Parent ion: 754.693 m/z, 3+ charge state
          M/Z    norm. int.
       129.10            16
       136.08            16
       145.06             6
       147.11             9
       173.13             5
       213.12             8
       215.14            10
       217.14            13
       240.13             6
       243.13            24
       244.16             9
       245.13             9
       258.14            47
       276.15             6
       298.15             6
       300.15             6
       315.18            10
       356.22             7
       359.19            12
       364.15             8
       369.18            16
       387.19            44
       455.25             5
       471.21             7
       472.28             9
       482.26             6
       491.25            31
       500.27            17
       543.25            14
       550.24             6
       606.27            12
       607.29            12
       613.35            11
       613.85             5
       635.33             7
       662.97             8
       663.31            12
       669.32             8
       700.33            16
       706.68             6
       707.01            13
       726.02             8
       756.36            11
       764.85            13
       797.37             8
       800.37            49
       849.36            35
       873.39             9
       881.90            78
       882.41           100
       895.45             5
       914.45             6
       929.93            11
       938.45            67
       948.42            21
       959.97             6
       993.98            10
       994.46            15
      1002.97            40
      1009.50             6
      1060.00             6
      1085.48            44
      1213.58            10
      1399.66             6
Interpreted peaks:
129.10	y1-H2O+
136.08	Imm-Y
145.06	b2+
147.11	y1+
215.14	int(LE-CO)
240.13	b3-H2O+
243.13	int(LE)
258.14	b3+
276.15	y2+
300.15	int(GLE)
315.18	int(WK)
356.22	int(LEL)
359.19	a4+
364.15	int(YAE)
369.18	b4-H2O+
387.19	b4+
472.28	a5+
482.26	b5-H2O+
491.25	y4+
500.27	b5+
543.25	y9++
606.27	y5+
607.29	y10++
700.33	y11++
706.68	y17+++
707.01	y17+++ M+1
764.85	y12++
800.37	y13++
849.36	y7+
873.39	y14-NH3++
881.90	y14++
882.41	y14++ M+1
929.93	b16++
938.45	y15++
948.42	y8+
1002.97	y16++
1085.48	y9+
1213.58	y10+
1399.66	y11+
Putative IDs:
1. SGLELYAEWKHVNEDSQEK - 99%
Mods: none | Elemental formula: C99H148N26O35 | Matched intensity: 81% | Protein's organism: Homo sapiens | Order not fixed by the main ion series: S1-G2, N13-E14

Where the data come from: The sample was obtained from Homo sapiens. Protease used: trypsin. Precursors were fragmented using HCD.